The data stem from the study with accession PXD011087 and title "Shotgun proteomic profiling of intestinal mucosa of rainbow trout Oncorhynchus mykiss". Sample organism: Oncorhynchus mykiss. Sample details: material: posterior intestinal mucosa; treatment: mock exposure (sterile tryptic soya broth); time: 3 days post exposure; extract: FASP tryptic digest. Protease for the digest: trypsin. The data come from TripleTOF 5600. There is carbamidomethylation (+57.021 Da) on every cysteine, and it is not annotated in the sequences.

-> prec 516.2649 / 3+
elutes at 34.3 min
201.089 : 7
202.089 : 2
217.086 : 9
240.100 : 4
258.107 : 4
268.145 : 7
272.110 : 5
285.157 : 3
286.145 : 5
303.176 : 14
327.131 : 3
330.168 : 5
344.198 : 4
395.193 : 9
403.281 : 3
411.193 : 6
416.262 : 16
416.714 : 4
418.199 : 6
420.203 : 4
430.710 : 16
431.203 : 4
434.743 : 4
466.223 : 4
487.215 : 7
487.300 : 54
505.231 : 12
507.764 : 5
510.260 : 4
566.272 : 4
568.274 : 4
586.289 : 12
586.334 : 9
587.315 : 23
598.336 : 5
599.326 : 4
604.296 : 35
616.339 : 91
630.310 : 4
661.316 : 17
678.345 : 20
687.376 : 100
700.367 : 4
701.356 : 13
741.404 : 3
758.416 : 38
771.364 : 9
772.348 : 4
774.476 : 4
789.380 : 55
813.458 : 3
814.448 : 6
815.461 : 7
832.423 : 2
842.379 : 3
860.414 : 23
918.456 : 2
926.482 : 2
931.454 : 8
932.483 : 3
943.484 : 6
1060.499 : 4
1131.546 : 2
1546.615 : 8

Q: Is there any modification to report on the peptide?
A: No, there is none to report.

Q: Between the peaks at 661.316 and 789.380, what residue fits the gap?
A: The step is 128.064; glutamine (Q) has residue mass 128.059 and matches it.

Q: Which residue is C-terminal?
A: Arginine (R).

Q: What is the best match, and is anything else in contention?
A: {"KSSDSVGQAAEALQR": 0.99}

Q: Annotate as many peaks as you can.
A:
- b_4-NH3^2+, 201.089
- b_3-H2O, 285.157
- b_3-NH3, 286.145
- y_2, 303.176
- y_6^2+, 344.198
- b_8^2+, 395.193
- y_3, 416.262
- b_4, 418.199
- b_9^2+, 430.710
- y_8-H2O^2+, 434.743
- b_10^2+, 466.223
- b_5-H2O, 487.215
- y_4, 487.300
- b_5, 505.231
- parent-H2O^3+, 510.260
- b_12^2+, 566.272
- b_6-H2O, 586.289
- y_5-H2O, 598.336
- y_5-NH3, 599.326
- b_6, 604.296
- y_5, 616.339
- b_7, 661.316
- y_6, 687.376
- y_7, 758.416
- b_8-H2O, 771.364
- b_8-NH3, 772.348
- b_8, 789.380
- a_9, 832.423
- b_9, 860.414
- y_9-NH3, 926.482
- b_10, 931.454
- y_9, 943.484
- b_11, 1060.499
- b_12, 1131.546

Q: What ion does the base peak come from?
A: At m/z 687.376: y_6, corresponding to the last 6 residues (AEALQR), charge 1+.